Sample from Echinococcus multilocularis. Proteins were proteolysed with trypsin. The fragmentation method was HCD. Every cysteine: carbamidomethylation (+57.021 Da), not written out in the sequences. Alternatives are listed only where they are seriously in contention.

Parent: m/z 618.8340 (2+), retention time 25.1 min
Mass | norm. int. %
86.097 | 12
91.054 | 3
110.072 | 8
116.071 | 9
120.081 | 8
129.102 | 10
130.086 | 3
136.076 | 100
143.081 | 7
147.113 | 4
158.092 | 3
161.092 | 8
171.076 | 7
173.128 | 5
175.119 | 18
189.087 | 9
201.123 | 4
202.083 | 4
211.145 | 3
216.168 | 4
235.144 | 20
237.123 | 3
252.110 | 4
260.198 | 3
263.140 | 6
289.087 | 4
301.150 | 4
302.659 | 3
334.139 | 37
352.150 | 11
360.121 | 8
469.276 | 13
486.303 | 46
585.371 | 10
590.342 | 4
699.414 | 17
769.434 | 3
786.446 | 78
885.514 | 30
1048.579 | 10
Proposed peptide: STYVSNVPLTR (99%)
Chemical formula: C54H89N15O18; Calculated monoisotopic mass: 1235.6510 Da; Precursor error: +2.0 ppm; Backbone bonds with an ion: 7 of 10; Taxon: Echinococcus multilocularis; Neutral mass: 1235.653 Da
Ion assignments:
imm Y 136.076
y7 786.446
y4 486.303
b3-H2O 334.139
y8 885.514
int(YV-CO) 235.144
y1 175.119
y6 699.414
y4-NH3 469.276
imm L/I 86.097
b3 352.150
y9 1048.579
y5 585.371
b2 189.087
a2 161.092
b2-H2O 171.076
int(YV) 263.140
int(SN) 202.083
int(VSN) 301.150
y1-NH3 158.092
int(PL) 211.145